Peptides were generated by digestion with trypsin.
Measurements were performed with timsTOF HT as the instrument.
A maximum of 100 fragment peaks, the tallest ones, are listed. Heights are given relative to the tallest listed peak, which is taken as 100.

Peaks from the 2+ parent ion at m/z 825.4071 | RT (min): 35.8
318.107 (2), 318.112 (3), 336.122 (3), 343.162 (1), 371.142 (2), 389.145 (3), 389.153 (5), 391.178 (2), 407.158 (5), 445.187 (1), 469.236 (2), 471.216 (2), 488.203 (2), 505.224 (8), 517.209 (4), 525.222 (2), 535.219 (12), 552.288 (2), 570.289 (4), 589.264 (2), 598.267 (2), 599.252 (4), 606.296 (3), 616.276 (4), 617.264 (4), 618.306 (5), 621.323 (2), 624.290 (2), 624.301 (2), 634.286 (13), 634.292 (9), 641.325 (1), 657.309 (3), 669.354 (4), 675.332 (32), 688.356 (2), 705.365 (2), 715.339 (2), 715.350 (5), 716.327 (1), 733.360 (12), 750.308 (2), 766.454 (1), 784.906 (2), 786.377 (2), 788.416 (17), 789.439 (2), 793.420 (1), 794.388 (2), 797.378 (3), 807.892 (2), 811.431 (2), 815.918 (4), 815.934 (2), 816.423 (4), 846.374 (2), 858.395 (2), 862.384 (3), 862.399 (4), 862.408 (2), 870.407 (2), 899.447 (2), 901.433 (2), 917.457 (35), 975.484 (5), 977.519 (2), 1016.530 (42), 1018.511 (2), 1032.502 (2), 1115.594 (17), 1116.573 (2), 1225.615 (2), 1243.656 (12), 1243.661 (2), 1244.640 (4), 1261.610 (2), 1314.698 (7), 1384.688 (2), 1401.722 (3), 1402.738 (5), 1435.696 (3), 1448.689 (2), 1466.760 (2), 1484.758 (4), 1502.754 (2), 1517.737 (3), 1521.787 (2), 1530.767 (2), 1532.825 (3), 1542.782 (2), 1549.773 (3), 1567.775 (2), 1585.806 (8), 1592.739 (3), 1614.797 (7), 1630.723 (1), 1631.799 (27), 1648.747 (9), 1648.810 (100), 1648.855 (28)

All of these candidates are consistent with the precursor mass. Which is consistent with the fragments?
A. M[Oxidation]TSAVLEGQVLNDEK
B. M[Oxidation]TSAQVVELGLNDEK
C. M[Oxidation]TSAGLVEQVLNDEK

The answer is B.

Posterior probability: 0.99
Assigned peaks: {"y3": 391.178, "y4": 505.224, "y5": 618.306, "y6": 675.332, "y7": 788.416, "y8": 917.457, "y9": 1016.530, "y10": 1115.594, "y11": 1243.656, "y12": 1314.698, "y13": 1401.722, "y14": 1502.754, "b3": 336.122, "b4": 407.158, "b5": 535.219, "b6": 634.286, "b7": 733.360, "b8": 862.399, "b9": 975.484, "b10": 1032.502, "y4-NH3": 488.203, "y8-H2O": 899.447, "y13-NH3": 1384.688, "y14-H2O": 1484.758, "b3-H2O": 318.112, "b4-CH4SO": 343.162, "b4-H2O": 389.153, "b5-CH4SO": 471.216, "b5-H2O": 517.209, "b6-CH4SO": 570.289, "b6-H2O": 616.276, "b6-NH3": 617.264, "b7-CH4SO": 669.354, "b7-H2O": 715.339, "b7-NH3": 716.327, "a6": 606.296, "a7": 705.365, "y13 M+1": 1402.738}